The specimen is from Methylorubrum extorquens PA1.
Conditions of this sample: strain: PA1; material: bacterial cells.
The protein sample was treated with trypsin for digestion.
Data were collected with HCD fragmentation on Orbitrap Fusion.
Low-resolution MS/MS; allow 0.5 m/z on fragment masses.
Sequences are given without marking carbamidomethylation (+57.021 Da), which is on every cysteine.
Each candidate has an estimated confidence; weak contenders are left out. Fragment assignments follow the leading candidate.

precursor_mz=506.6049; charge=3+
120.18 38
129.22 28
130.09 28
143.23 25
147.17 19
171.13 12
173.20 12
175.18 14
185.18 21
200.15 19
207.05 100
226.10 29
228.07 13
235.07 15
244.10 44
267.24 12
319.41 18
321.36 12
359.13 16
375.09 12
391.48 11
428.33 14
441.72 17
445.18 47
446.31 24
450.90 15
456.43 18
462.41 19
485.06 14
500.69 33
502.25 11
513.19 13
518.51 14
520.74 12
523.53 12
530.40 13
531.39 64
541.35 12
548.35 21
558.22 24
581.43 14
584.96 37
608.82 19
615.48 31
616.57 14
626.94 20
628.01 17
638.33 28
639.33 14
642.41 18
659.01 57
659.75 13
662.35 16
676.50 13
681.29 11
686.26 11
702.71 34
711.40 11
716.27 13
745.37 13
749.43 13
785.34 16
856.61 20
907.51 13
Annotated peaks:
120.18  immonium F
130.09  y1-NH3
147.17  y1
207.05  a2
235.07  b2
244.10  y2
500.69  p-H2O+++
541.35  y5
584.96  y11++
638.33  y6
639.33  y6 isotope
642.41  y12++
662.35  b6
686.26  b13++
785.34  y7
856.61  y8
Best match: SFDPSKAFPTPVPK (0.99)
Mods: none
Formula: C72H108N16O20
Precursor error: +0.2 ppm
Share of listed intensity explained: 33%
Bond coverage: 8 of 13
Source protein: Phosphomannomutase/phosphoglucomutase (BK022_14855, A0A1S1P4B7)
Protein positions: 2-15
Organism: Methylorubrum extorquens
Neutral mass: 1516.793 Da
Residues the ladder does not order: S1-F2, P4-K6, T10-V12